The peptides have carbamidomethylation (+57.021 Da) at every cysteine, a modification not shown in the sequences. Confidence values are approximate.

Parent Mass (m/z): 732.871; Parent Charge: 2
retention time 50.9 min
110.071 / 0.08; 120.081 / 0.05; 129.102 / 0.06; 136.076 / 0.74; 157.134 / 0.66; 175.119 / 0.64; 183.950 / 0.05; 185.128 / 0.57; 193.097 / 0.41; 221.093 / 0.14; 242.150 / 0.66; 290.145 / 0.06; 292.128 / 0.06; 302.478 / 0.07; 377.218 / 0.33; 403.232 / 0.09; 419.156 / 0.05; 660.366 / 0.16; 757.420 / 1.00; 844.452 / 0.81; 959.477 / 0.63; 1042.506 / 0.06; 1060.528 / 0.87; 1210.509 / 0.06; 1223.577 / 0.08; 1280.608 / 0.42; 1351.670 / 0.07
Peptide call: LAGYTDSPGTVLDR
Est. probability: 0.99
Chemical formula: C63H101N17O23
Backbone bonds with an ion: 10 of 13
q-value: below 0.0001
Neutral mass: 1463.727 Da
Residues the ladder does not order: L1-A2, G9-V11
Annotated peaks: immonium Y = 136.076 | a2 = 157.134 | y1 = 175.119 | b2 = 185.128 | int. GY-28 = 193.097 | int. GY = 221.093 | b3 = 242.150 | y2 = 290.145 | int. AGY = 292.128 | y3 = 403.232 | y6 = 660.366 | y7 = 757.420 | y8 = 844.452 | y9 = 959.477 | y10-18 = 1042.506 | y10 = 1060.528 | y11 = 1223.577 | y12 = 1280.608

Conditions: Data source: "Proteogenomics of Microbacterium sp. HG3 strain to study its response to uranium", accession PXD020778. Organism of origin: Microbacterium sp. The proteins were cleaved with trypsin. Source instrument: Q Exactive HF.